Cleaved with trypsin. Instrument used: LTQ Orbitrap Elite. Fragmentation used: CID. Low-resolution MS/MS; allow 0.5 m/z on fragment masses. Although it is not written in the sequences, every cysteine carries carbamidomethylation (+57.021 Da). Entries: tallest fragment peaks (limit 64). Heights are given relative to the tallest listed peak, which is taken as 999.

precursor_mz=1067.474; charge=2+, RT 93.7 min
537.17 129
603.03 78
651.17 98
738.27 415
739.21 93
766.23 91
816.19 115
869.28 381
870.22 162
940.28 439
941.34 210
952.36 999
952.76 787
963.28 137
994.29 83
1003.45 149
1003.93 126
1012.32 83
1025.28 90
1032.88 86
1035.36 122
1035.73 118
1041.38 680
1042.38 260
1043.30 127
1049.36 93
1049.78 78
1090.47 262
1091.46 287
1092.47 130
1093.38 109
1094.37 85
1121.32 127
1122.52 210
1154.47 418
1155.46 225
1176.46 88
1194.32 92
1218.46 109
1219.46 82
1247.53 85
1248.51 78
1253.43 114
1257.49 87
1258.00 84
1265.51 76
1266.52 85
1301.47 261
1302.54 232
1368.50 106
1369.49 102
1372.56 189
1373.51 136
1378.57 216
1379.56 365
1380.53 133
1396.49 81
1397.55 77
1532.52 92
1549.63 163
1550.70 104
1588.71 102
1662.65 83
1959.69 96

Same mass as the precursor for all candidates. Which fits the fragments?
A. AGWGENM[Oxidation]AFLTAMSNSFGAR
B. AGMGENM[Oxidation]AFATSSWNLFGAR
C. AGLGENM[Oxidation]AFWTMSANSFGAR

Answer: A
How many b and y ions match? 15 for A, 2 for B and 8 for C.

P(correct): 99%
Annotated peaks: y5 = 537.17; y6 +N = 651.17; y7 +S = 738.27; y8 +M = 869.28; y9 +A = 940.28; y10 +T = 1041.38; y11 +L = 1154.47; y12 +F = 1301.47; y13 +A = 1372.56; y18++ = 1003.45; b11 = 1194.32; b12 +A = 1265.51; b13 +M = 1396.49; b19 = 1959.69; b8-NH3 = 816.19; b9-NH3 = 963.28; b11-H2O = 1176.46; b12-H2O = 1247.53; b13-H2O = 1378.57; b13-NH3 = 1379.56; a9 = 952.36; a13 = 1368.50; y7 M+1 = 739.21; y8 M+1 = 870.22; y9 M+1 = 941.34; y10 M+1 = 1042.38; y11 M+1 = 1155.46; y12 M+1 = 1302.54; y13 M+1 = 1373.51; b13-NH3 M+1 = 1380.53; b13 M+1 = 1397.55